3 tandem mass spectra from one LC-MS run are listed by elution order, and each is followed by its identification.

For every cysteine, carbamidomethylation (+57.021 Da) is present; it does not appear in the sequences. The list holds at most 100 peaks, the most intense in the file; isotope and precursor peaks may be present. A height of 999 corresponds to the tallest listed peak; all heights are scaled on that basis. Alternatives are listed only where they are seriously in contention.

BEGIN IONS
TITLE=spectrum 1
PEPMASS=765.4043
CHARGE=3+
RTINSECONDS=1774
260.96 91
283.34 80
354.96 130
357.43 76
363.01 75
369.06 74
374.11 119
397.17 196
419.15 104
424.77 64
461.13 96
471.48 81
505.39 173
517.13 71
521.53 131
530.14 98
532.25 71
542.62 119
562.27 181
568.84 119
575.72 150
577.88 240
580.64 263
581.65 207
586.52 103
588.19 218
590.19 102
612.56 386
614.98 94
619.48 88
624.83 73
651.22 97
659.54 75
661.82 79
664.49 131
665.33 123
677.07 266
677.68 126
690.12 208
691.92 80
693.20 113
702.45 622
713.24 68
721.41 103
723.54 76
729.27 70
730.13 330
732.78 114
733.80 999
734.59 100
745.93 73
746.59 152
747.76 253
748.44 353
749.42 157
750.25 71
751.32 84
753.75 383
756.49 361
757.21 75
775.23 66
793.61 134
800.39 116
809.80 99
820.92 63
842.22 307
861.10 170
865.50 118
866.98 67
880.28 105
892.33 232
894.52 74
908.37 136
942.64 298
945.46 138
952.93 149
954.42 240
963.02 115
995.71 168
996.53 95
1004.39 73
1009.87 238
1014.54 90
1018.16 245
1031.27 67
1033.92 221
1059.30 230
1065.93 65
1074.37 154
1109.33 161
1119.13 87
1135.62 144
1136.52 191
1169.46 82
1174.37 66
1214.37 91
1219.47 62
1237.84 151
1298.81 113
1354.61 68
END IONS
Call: RIGHTVEVQDTPENRGMINK (prob. 0.99)
Calculated monoisotopic mass: 2293.1597 Da
Error: +13.7 ppm
Share of listed intensity explained: 13%
Backbone bonds with an ion: 9 of 19
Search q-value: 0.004
Observed mass: 2293.191 Da
Peak annotations: y2 = 260.96 | b5++ = 283.34 | y3 = 374.11 | b7++ = 397.17 | y4 = 505.39 | y5 = 562.27 | y10++ = 580.64 | b6 = 664.49 | y13++ = 751.32 | b7 = 793.61 | y15++ = 865.50 | b15++ = 866.98 | b8 = 892.33 | b10 = 1135.62

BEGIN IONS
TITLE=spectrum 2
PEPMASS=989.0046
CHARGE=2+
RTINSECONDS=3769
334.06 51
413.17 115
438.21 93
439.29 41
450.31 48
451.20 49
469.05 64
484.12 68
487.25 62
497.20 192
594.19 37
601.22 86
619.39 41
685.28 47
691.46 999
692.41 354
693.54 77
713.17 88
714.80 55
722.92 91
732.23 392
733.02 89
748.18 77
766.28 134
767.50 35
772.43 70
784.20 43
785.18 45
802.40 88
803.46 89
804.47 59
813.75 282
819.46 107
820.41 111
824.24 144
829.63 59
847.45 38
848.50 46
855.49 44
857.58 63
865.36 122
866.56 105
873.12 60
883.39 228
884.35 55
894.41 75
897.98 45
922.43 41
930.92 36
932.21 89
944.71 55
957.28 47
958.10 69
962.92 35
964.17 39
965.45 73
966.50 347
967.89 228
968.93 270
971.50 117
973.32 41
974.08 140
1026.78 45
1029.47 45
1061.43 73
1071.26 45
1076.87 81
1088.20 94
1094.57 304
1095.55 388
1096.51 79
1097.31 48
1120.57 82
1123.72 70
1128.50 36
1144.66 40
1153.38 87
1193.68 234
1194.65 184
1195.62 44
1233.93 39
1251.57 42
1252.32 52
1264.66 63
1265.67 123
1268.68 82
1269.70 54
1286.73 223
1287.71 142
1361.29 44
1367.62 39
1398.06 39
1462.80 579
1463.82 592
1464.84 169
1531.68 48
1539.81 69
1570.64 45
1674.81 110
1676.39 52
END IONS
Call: YTSYPTAVQFQPGVGSFK (prob. 0.99)
Calculated monoisotopic mass: 1975.9680 Da
Error: +13.5 ppm
Share of listed intensity explained: 53%
Backbone bonds with an ion: 9 of 17
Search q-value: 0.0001
Observed mass: 1975.995 Da
Peak annotations: y4 = 438.21 | a4 = 487.25 | b4-H2O = 497.20 | b5-H2O = 594.19 | a6 = 685.28 | y7 = 691.46 | y7 isotope = 692.41 | y14-H2O++ = 722.92 | y14++ = 732.23 | b7-H2O = 766.28 | y8-NH3 = 802.40 | y15++ = 813.75 | y8 = 819.46 | a8 = 855.49 | b8-H2O = 865.36 | b8 = 883.39 | b8 isotope = 884.35 | y9 = 966.50 | y10 = 1094.57 | y11 = 1193.68 | y11 isotope = 1194.65 | y12 = 1264.66 | b11-H2O = 1268.68 | b11 = 1286.73 | b11 isotope = 1287.71 | y14 = 1462.80 | y14 isotope = 1463.82 | b14 = 1539.81

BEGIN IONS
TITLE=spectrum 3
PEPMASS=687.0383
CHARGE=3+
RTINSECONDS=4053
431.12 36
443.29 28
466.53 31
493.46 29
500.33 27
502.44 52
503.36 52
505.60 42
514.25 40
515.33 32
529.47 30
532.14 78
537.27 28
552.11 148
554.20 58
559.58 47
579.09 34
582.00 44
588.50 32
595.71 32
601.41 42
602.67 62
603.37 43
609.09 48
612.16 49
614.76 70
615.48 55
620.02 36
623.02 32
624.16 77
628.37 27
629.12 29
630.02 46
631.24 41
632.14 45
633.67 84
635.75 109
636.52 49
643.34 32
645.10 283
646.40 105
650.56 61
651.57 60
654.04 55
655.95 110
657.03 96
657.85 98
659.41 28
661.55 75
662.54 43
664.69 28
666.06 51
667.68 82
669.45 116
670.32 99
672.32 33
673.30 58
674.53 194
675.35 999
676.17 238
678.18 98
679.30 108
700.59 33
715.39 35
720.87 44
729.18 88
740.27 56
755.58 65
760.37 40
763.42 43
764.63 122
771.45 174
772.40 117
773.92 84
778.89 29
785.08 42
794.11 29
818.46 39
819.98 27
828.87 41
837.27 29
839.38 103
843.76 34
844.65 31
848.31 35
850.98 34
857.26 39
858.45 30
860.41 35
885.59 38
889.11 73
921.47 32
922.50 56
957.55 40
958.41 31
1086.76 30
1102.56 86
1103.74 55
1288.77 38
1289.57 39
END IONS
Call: QALVQLAHAAVWPAAGQEQA (prob. 0.99)
Calculated monoisotopic mass: 2058.0647 Da
Error: +13.8 ppm
Share of listed intensity explained: 19%
Backbone bonds with an ion: 5 of 19
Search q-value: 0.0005
Observed mass: 2058.093 Da
Peak annotations: y5 = 532.14 | b11++ = 552.11 | y6 = 603.37 | b12++ = 645.10 | y7 = 674.53 | b14++ = 729.18 | b15++ = 764.63 | y8 = 771.45 | b11 = 1102.56 | b11 isotope = 1103.74 | b12 = 1288.77

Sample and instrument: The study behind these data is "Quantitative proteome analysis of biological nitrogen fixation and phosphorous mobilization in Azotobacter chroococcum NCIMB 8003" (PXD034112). Sample details: organism: Azotobacter chroococcum; strain: NCIMB 8003; material: cells. The peptides result from digestion with trypsin. Spectra were recorded on Orbitrap Fusion using CID fragmentation. Low-resolution MS/MS; allow 0.5 m/z on fragment masses.